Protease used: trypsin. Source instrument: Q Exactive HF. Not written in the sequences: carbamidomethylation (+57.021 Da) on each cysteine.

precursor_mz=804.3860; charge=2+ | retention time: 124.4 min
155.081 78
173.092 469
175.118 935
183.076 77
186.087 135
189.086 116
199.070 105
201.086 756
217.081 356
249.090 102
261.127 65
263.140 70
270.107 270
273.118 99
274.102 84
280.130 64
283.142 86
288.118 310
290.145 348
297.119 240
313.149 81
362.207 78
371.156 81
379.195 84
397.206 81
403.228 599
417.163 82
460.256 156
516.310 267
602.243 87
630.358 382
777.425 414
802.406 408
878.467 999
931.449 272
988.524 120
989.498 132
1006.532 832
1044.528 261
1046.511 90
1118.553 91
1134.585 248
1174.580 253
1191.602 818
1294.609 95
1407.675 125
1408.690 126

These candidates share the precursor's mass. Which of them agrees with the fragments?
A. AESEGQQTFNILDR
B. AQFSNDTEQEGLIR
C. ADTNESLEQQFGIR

Candidate A. Matched fragment ions of the b and y series: 15 for A, 3 for B and 2 for C.

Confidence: near certain
Assignments:
173.09	a2
175.12	y1
183.08	b2-H2O
186.09	internal-GQ
189.09	internal-ES-CO
199.07	internal-ES-H2O
201.09	b2
217.08	internal-ES
270.11	b3-H2O
273.12	y2-NH3
274.10	internal-SEG
288.12	b3
290.15	y2
403.23	y3
417.16	b4
516.31	y4
602.24	b6
630.36	y5
777.43	y6
878.47	y7
988.52	y8-H2O
989.50	y8-NH3
1006.53	y8
1134.59	y9
1174.58	y10-NH3
1191.60	y10
1407.68	y12